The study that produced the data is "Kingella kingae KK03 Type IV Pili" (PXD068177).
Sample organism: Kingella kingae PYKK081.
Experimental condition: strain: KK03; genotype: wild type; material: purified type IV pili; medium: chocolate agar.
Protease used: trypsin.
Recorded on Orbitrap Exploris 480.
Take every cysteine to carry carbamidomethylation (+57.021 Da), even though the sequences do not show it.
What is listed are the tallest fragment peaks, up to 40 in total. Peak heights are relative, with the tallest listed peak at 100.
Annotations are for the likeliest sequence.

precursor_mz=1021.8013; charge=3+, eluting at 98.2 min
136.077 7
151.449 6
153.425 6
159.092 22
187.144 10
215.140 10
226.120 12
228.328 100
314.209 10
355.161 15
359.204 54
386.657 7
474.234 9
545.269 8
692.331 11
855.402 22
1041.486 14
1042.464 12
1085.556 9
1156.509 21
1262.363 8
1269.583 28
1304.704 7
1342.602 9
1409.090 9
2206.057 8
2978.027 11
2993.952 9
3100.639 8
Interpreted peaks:
359.20  y3 +PSR
474.23  y4 +D
545.27  y5 +A
692.33  y6 +F
855.40  y7 +Y
1041.49  y8 +W
1156.51  y9 +D
1269.58  y10 +I
215.14  b2 +TL
314.21  b3 +V
187.14  a2
226.12  internal PQ
355.16  internal PQE
136.08  imm(Y)
159.09  imm(W)
Best candidate: TLVAEFADSYEDPQEVIDWYFADPSR - 90%
Theoretical neutral mass: 3062.3822 Da; Precursor mass error: -0.0 ppm; Cleavages seen: 10 of 25; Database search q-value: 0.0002; Species: Kingella kingae; Precursor neutral mass: 3062.382 Da; Stretches of unproven order: T1-L2, A4-V16, P24-R26